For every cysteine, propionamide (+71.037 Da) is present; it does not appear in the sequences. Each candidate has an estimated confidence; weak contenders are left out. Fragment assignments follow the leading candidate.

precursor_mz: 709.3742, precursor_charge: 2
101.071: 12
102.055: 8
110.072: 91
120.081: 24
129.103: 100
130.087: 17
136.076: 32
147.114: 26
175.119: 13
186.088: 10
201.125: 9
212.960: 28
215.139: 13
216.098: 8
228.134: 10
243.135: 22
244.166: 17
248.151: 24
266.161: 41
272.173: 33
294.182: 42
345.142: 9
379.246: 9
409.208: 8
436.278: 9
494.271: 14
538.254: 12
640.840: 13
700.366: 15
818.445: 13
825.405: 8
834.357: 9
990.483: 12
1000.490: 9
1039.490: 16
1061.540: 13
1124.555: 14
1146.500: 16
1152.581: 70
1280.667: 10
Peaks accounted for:
mz,ion
147.114,y1
294.182,y2
409.208,y3
538.254,y4
825.405,y7
1039.490,y9
1152.581,y10
1280.667,y11
640.840,y11++
266.161,b2
379.246,b3
494.271,b4
1124.555,b10
129.103,y1-H2O
130.087,y1-NH3
248.151,b2-H2O
700.366,precursor-H2O++
201.125,internal-VT
102.055,immonium E
110.072,immonium H
120.081,immonium F
Match: HKLDVTSVEDFK (0.90)
PTMs: none
Formula: C63H100N16O21
Calculated mass: 1416.7249 Da
Error: +6.3 ppm
Explained intensity: 67%
Residues whose order the peaks leave open: T6-V8

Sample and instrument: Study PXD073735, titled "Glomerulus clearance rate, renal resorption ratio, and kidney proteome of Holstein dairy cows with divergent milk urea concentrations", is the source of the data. The sample was sourced from Bos taurus. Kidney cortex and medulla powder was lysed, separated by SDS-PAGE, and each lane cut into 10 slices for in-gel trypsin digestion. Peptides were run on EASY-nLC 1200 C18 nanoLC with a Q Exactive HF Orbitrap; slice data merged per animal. Experimental condition: strain: German Holstein; material: kidney cortex and medulla; medium: total mixed ration, 15% crude protein. Proteins were subjected to digestion with trypsin. Instrument = Q Exactive HF.